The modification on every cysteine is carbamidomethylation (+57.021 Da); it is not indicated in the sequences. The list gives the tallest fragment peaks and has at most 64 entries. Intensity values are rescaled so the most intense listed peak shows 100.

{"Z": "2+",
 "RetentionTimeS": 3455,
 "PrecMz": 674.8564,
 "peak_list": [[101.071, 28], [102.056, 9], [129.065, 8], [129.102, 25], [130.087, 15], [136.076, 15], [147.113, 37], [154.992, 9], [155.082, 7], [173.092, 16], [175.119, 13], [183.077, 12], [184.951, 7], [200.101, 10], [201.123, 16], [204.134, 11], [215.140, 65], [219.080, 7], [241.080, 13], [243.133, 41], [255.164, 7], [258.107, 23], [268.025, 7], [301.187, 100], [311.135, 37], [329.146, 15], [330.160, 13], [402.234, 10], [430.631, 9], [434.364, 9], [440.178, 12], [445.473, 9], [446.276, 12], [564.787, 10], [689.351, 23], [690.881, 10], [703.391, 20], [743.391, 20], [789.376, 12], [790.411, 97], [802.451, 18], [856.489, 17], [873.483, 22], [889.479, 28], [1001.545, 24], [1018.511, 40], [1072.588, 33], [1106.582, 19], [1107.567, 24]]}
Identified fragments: 102.056 is E immonium, 129.102 is y1-H2O, 130.087 is y1-NH3, 136.076 is Y immonium, 147.113 is y1, 204.134 is y2, 215.140 is a2, 243.133 is b2, 301.187 is y3, 330.160 is b3, 402.234 is y4, 743.391 is y7, 856.489 is y8, 1001.545 is y9-H2O, 1106.582 is y10
Suggested sequence: LESYINNLTPGK - 0.99
Chemical formula: C60H97N15O20
Theoretical neutral mass: 1347.7034 Da
Precursor error: -3.8 ppm
Intensity explained: 40%
Cleavages seen: 8 of 11

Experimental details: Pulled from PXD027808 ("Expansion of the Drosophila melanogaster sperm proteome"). The sample material stems from Drosophila melanogaster. Conditions of this sample: strain: w1118; material: sperm from seminal vesicles; time: 7 days old; medium: cornmeal medium. Cleaved with trypsin. MS instrument: Q Exactive.